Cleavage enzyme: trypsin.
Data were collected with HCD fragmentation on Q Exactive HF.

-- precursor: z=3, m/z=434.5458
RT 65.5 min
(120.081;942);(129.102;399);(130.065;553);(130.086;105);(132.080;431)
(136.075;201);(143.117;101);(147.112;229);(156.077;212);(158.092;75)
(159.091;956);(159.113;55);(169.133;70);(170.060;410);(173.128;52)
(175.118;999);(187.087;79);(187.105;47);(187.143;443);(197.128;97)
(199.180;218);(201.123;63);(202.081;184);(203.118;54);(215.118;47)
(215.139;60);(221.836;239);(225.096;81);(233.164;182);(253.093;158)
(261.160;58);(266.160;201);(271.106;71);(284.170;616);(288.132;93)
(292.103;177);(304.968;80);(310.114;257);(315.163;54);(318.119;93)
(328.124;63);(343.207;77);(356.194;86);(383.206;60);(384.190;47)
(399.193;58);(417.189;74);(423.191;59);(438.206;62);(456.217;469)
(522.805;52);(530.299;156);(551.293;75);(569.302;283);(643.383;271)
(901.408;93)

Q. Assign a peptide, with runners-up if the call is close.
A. WTLSNMLGDHK (near certain)

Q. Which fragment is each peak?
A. 129.102 = y1-H2O; 130.086 = y1-NH3; 147.112 = y1; 159.091 = immonium W; 266.160 = y2-H2O; 284.170 = y2; 288.132 = b2; 310.114 = internal GDH; 315.163 = internal LSN; 383.206 = b3-H2O; 399.193 = y3; 438.206 = y4-H2O; 456.217 = y4; 551.293 = y5-H2O; 569.302 = y5; 901.408 = y8

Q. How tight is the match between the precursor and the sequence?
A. Theoretical m/z 434.5484; mass error -6.0 ppm.